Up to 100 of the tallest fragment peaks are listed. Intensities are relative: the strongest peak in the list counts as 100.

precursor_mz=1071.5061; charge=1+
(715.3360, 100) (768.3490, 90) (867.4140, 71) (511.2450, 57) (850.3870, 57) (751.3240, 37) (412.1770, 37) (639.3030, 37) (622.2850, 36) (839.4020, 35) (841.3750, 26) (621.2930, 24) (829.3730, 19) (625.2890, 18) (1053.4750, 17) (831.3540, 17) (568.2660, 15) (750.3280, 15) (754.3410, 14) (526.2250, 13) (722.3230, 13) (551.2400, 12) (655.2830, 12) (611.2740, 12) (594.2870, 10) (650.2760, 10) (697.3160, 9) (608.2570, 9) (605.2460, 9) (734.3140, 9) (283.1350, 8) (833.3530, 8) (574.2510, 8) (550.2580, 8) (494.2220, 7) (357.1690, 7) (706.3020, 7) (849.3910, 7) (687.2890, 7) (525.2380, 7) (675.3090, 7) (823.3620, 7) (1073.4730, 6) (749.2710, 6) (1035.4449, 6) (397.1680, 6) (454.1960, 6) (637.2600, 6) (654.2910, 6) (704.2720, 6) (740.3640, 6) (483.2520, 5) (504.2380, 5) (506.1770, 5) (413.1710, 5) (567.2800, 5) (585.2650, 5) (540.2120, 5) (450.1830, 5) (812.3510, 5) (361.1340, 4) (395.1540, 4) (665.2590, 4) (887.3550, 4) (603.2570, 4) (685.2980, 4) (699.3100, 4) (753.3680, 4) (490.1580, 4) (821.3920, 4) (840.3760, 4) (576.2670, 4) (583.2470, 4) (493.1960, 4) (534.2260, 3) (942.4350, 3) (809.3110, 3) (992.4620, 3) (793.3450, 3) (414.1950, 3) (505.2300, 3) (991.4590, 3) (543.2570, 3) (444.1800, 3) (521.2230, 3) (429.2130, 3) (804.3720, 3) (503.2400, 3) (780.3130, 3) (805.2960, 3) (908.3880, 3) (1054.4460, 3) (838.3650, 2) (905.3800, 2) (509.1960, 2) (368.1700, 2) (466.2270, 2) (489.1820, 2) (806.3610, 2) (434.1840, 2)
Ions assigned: int(PNA) at 283.1350; b3 at 357.1690; int(PNAE) at 412.1770; int(NAEV) at 414.1950; y4 at 504.2380; int(PNAEV) at 511.2450; b5-H2O at 550.2580; b5-NH3 at 551.2400; b5 at 568.2660; b6-H2O at 621.2930; b6-NH3 at 622.2850; b6 at 639.3030; y6-H2O at 697.3160; y6 at 715.3360; b7-H2O at 750.3280; b7-NH3 at 751.3240; b7 at 768.3490; y7-NH3 at 812.3510; y7 at 829.3730; b8-H2O at 849.3910; b8-NH3 at 850.3870; b8 at 867.4140; y8 at 942.4350; precursor-H2O at 1053.4750; precursor-NH3 at 1054.4460
Possible identities:
  ELNPNAEVW [99%]
PTMs: none | Error: -4.2 ppm | Matched intensity: 59% | Cleavages seen: 7 of 8 | Observed mass: 1070.499 Da | Order not fixed by the main ion series: P4-N5

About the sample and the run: Sample origin: Homo sapiens. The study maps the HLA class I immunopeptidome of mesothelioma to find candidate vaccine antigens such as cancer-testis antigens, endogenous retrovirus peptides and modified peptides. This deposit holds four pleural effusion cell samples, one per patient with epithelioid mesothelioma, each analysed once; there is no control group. Enzyme: none (no digestion step). The instrument in this experiment was Bruker Daltonics timsTOF series.